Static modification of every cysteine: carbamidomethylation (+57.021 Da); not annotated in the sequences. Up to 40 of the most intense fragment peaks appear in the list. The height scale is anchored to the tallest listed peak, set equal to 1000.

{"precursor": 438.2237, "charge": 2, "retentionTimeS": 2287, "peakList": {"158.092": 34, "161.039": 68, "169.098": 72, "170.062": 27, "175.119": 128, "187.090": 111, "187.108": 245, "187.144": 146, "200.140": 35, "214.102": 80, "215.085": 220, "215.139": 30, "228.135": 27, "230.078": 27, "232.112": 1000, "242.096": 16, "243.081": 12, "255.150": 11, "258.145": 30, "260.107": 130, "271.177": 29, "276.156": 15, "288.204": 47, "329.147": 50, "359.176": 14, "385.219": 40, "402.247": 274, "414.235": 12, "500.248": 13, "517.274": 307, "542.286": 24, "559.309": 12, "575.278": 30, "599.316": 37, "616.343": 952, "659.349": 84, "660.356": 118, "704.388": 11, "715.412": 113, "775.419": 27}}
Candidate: CVVDNIR (confidence 70%); or CVVDNLR (confidence 30%)
Marked peaks (best match):
- y1-NH3+, 158.092
- y1+, 175.119
- int NI-CO, 200.140
- int NI, 228.135
- int DN, 230.078
- a2+, 232.112
- b2-H2O+, 242.096
- b2+, 260.107
- y2-NH3+, 271.177
- y2+, 288.204
- int VDN, 329.147
- b3+, 359.176
- y3-NH3+, 385.219
- y3+, 402.247
- y4-NH3+, 500.248
- y4+, 517.274
- y5-NH3+, 599.316
- y5+, 616.343
- y6+, 715.412

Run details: Sample conditions: organism: Thalassiosira pseudonana; strain: CCMP1335; material: whole cells; treatment: cobalt added (no zinc); time: log phase; medium: EDTA-buffered trace metal seawater medium. Peptides were produced with trypsin as the protease. The measurements were made on Q Exactive.